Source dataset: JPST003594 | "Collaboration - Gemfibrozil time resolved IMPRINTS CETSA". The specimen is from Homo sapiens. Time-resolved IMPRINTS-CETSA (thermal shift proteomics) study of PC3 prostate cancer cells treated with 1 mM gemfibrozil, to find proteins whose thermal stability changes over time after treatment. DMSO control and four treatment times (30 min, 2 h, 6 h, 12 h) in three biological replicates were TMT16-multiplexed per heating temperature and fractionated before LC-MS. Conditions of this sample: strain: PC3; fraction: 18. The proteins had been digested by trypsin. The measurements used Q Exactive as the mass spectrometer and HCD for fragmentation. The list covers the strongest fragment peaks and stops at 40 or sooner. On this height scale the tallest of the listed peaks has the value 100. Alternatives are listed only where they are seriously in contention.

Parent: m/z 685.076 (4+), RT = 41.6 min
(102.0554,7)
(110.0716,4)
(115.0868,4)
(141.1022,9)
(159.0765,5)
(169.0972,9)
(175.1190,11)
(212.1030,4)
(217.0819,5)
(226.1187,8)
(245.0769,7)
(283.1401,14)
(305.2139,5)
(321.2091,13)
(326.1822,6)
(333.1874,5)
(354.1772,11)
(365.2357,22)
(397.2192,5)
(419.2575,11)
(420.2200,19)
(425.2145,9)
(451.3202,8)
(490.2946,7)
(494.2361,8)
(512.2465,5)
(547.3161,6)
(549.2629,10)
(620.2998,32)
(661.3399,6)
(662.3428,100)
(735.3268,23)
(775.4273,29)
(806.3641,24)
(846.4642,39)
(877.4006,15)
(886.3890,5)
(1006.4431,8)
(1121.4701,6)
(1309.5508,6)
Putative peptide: [TMTpro]-NAGDLAPAGGAASASTDEAADAESGTR 99%
Intensity explained: 83%
Cleavages seen: 17 of 26
Organism: Homo sapiens
Fragment matches: 102.0554 imm E | 141.1022 int(AP-28) | 159.0765 int(AS) | 169.0972 int(AP) | 175.1190 y1 | 217.0819 int(TD) | 226.1187 int(PAG) | 245.0769 int(DE) | 283.1401 int(PAGG) | 305.2139 whole tag | 333.1874 y3 | 354.1772 int(PAGGA) | 419.2575 b1 | 420.2200 y4 | 425.2145 int(PAGGAA) | 490.2946 b2 | 547.3161 b3 | 549.2629 y5 | 620.2998 y6 | 662.3428 b4 | 735.3268 y7 | 775.4273 b5 | 806.3641 y8 | 846.4642 b6 | 877.4006 y9 | 1006.4431 y10 | 1121.4701 y11 | 1309.5508 y13